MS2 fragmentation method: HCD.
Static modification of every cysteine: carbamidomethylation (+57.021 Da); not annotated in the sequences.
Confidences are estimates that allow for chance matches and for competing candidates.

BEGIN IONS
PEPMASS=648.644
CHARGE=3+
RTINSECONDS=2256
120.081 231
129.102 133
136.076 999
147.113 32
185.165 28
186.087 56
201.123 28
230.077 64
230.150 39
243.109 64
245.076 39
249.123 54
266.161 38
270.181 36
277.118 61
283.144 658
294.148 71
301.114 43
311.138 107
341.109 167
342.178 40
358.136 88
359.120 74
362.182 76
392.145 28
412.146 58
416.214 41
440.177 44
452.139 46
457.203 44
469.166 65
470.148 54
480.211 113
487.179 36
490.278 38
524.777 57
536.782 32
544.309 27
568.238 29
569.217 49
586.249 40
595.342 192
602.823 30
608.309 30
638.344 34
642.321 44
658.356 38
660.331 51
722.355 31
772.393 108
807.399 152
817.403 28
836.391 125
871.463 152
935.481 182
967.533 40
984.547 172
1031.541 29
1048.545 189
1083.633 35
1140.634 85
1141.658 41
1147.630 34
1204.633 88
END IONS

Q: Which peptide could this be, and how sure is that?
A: YFEDNAGVIVNNKGEM(ox)K, confident

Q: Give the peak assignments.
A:
120.081  immonium F
129.102  y1-H2O
136.076  immonium Y
147.113  y1
186.087  internal-NA
230.077  internal-DN
230.150  y2-CH4SO
243.109  internal-NAG
245.076  internal-ED
270.181  internal-GVI
277.118  y2-NH3
283.144  a2
294.148  y2
301.114  internal-DNA
311.138  b2
341.109  internal-EDN-H2O
342.178  internal-NAGV
358.136  internal-DNAG
359.120  internal-EDN
392.145  internal-FED
416.214  y4-CH4SO
440.177  b3
480.211  y4
524.777  y9(2+)
544.309  y5-CH4SO
602.823  y11(2+)
608.309  y5
638.344  y12(2+)
658.356  y6-CH4SO
722.355  y6
772.393  y7-CH4SO
817.403  y15(2+)
836.391  y7
871.463  y8-CH4SO
984.547  y9-CH4SO
1048.545  y9
1140.634  y11-CH4SO
1147.630  y10
1204.633  y11

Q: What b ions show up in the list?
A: b2 and b3.

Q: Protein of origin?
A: Large ribosomal subunit protein uL14 (RPL23, P62829), residues 97 to 113.

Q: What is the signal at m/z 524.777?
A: That's y9(2+) at m/z 524.777, in other words the last 9 residues (IVNNKGEMK), charge 2+.

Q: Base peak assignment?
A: You are looking at immonium Y at m/z 136.076, which corresponds to the immonium ion of tyrosine.